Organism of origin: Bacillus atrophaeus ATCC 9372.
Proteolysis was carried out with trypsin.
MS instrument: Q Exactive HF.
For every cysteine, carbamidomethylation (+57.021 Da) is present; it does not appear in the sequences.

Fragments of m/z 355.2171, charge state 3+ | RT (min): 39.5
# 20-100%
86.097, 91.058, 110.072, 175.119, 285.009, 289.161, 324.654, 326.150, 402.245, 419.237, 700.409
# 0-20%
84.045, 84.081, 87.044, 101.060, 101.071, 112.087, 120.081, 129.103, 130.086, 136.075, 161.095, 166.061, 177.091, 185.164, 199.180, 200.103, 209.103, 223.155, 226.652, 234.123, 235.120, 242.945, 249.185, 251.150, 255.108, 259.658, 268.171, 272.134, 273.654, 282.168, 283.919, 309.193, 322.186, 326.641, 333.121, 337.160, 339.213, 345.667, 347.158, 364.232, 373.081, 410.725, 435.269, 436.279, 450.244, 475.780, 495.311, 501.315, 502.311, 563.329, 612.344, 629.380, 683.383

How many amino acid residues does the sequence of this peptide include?
The peptide is 9 residues long.

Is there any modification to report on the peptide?
No, none to report.

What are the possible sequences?
LIHAQVLNR
Confidence: 99%

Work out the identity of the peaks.
y1 +R = 175.119, y2 +N = 289.161, y3 +L = 402.245, y4 +V = 501.315, y6 +AQ = 700.409, y7^2+ +H = 419.237, y8^2+ +I = 475.780, b3 +LIH = 364.232, b4 +A = 435.269, b5 +Q = 563.329, b5^2+ = 282.168, y2-17 = 272.134, y5-17 = 612.344, y6-17 = 683.383, y7-17^2+ = 410.725, b5-17^2+ = 273.654, a2 = 199.180, int(AQ) = 200.103, int(HA) = 209.103, int(IH-28) = 223.155, int(IH) = 251.150, int(IHA) = 322.186, int(HAQ) = 337.160, int(IHAQ) = 450.244, imm(Q-17) = 84.045, imm(L/I) = 86.097, imm(Q) = 101.071, imm(H) = 110.072, imm(R-17) = 112.087

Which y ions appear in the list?
y1, y2, y3, y4, y6, y7 and y8.

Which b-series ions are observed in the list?
b3, b4 and b5.

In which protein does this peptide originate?
Metal-dependent hydrolase (BATR1942_12510, A0ABN3ZBS9), residues 360 to 368.

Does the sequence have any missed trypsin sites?
It has none.